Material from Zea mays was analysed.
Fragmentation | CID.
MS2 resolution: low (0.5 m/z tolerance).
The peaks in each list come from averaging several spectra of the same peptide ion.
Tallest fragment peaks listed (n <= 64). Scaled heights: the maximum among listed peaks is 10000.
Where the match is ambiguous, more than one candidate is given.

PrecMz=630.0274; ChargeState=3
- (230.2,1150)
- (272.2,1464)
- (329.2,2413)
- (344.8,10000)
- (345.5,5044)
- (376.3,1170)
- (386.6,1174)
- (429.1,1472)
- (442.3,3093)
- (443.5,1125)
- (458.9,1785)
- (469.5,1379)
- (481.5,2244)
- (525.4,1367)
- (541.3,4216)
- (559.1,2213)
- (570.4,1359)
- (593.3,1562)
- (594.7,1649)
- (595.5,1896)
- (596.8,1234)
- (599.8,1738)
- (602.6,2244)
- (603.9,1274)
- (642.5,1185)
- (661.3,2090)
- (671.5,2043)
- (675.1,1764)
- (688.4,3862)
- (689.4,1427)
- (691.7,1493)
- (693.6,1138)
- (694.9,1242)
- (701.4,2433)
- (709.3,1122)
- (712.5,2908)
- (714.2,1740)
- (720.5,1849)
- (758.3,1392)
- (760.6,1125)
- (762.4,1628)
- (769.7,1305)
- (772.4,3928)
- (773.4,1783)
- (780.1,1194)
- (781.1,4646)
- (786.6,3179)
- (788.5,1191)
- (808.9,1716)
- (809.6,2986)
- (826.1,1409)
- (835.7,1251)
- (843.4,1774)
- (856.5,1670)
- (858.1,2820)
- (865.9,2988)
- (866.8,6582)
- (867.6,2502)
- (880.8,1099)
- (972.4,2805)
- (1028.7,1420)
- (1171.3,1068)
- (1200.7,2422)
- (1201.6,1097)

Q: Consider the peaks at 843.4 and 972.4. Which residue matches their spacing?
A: The two peaks differ by 129.0; this matches glutamate (E), residue mass 129.0.

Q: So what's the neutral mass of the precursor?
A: 1887.060 Da, from (m/z − 1.00728) × 3.

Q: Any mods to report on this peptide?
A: Yes, record a TMT 6/10/11-plex tag on the N-terminus and carbamidomethylation on C4.

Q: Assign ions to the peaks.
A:
y2	272.2
b1	329.2
y5++	344.8
b2	442.3
b2 isotope	443.5
y7++	458.9
y4 or b3	541.3
y9++	559.1
y10++	594.7
y5	688.4
y5 isotope	689.4
b4	701.4
b5	772.4
b5 isotope	773.4
b12++	808.9
b6	843.4
b7	972.4
b9	1200.7
b9 isotope	1201.6

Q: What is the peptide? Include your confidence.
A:
  [+229.1629]-VLVC[+57.0215]AAELDFLRPR - 0.99